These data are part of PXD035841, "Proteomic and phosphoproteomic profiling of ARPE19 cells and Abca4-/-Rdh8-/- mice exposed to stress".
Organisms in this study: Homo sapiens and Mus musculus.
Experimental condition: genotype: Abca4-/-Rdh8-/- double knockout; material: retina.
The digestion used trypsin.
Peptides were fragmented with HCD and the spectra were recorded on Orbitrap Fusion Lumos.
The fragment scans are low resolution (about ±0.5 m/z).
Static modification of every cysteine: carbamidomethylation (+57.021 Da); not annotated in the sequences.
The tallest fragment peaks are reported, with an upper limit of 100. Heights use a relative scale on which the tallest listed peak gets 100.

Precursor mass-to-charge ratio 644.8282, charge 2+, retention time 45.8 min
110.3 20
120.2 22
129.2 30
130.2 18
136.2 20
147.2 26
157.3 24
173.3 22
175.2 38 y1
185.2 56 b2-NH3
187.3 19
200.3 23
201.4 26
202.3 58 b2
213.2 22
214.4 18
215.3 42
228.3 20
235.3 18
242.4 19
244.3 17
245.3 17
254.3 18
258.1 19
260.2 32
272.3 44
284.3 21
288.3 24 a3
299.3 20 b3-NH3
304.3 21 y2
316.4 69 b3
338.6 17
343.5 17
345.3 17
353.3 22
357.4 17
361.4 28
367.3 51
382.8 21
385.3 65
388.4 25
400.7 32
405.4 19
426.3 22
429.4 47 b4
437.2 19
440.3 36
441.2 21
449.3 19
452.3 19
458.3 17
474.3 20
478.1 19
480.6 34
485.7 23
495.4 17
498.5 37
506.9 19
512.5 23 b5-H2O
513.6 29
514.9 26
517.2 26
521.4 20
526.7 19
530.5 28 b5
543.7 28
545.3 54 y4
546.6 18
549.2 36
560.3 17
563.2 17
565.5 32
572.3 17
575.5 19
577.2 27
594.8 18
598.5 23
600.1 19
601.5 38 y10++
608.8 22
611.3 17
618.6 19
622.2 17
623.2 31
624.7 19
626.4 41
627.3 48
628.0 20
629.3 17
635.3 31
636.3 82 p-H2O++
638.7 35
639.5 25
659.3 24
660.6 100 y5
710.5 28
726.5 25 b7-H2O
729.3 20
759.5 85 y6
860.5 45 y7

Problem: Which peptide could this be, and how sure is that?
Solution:
* SNNLTVDQLER (confidence 99%)